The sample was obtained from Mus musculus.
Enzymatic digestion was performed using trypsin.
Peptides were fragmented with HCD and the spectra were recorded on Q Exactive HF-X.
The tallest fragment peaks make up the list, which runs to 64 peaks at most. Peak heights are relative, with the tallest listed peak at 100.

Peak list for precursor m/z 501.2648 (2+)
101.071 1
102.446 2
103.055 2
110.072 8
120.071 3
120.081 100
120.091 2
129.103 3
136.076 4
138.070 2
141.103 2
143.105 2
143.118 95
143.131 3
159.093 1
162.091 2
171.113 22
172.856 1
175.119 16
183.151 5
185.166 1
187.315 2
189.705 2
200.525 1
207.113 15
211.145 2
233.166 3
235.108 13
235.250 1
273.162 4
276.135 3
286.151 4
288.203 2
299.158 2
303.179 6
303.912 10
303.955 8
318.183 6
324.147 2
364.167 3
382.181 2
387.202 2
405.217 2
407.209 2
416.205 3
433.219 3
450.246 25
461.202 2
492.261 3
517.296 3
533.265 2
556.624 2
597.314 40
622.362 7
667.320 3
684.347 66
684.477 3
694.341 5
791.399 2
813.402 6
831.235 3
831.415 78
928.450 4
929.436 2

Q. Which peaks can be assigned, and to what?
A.
  175.119 y1 +R
  303.179 y2 +Q
  450.246 y3 +F
  597.314 y4 +F
  299.158 y4++
  684.347 y5 +S
  831.415 y6 +F
  416.205 y6++
  171.113 b2 +GI
  318.183 b3 +F
  405.217 b4 +S
  286.151 y2-NH3
  433.219 y3-NH3
  667.320 y5-NH3
  813.402 y6-H2O
  407.209 y6-H2O++
  387.202 b4-H2O
  143.118 a2
  492.261 p-H2O++
  207.113 internal-FS-CO
  235.108 internal-FS
  276.135 internal-FQ
  101.071 imm. Q
  120.081 imm. F

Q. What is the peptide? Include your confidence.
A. GIFSFFQR, probability 0.99

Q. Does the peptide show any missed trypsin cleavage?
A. None.

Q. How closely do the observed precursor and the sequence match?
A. Computed m/z 501.2638, giving +2.0 ppm error.